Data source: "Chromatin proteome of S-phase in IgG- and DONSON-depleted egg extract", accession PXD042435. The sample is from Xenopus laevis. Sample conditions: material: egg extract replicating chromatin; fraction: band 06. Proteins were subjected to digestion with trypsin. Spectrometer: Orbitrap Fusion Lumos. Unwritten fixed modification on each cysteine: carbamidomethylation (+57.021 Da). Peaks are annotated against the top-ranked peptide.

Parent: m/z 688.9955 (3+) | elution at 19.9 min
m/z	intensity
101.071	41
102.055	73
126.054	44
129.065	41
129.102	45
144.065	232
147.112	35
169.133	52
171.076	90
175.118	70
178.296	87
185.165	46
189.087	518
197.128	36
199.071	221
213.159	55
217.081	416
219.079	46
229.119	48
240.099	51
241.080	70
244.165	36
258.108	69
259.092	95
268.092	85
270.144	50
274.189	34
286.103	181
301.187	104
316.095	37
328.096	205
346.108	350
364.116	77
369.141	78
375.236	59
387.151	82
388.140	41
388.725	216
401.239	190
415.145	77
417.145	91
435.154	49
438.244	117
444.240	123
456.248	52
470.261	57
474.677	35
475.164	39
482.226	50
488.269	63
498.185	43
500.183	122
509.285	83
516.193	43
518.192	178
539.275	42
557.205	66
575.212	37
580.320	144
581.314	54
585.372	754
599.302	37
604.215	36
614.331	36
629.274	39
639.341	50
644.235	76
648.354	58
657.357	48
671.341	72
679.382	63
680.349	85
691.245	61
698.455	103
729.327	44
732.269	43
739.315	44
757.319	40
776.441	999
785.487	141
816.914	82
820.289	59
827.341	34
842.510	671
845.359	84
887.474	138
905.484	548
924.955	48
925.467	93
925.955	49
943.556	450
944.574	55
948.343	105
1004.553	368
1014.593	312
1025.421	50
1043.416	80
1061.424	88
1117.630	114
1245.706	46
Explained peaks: immonium Q 101.071 | immonium E 102.055 | y1-H2O 129.102 | y1 147.112 | int PV-CO 169.133 | int LV-CO 185.165 | a2 189.087 | int PV 197.128 | b2-H2O 199.071 | int LV 213.159 | b2 217.081 | int VE 229.119 | int EQ-H2O 240.099 | int EE-H2O 241.080 | y2 244.165 | int EQ 258.108 | int EE 259.092 | b3-H2O 286.103 | y3 301.187 | int EEQ-H2O 369.141 | int EEQ 387.151 | y8^2 388.725 | b4-H2O 415.145 | y4 438.244 | y9-H2O^2 444.240 | int EQLV 470.261 | int SEEE 475.164 | y5 509.285 | int EEEQ 516.193 | y6 580.320 | y7 679.382 | b6 691.245 | y8 776.441 | y15^2 816.914 | b7 820.289 | y9-H2O 887.474 | y9 905.484 | y17^2 924.955 | b8 948.343 | y10 1004.553 | b9-H2O 1043.416 | b9 1061.424 | y11 1117.630 | y12 1245.706
Best match: DTSEEEEQLVEPVAAHGPK
Confidence: very high
Competing matches: none found
PTMs: none; Monoisotopic mass: 2063.9647 Da; Precursor error: -0.0 ppm; Matched intensity: 50%; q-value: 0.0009; Observed mass: 2063.965 Da
Probable co-eluting peptide: ESM(+15.99)ATGSIPITVR/2 at m/z 689.36, with y1 175.118 | y2 274.189 | b3 364.116 | y3 375.236 | b4 435.154 | y5 585.372 | y6 698.455 | y7 785.487 | y8 842.510 | y9 943.556 | y10 1014.593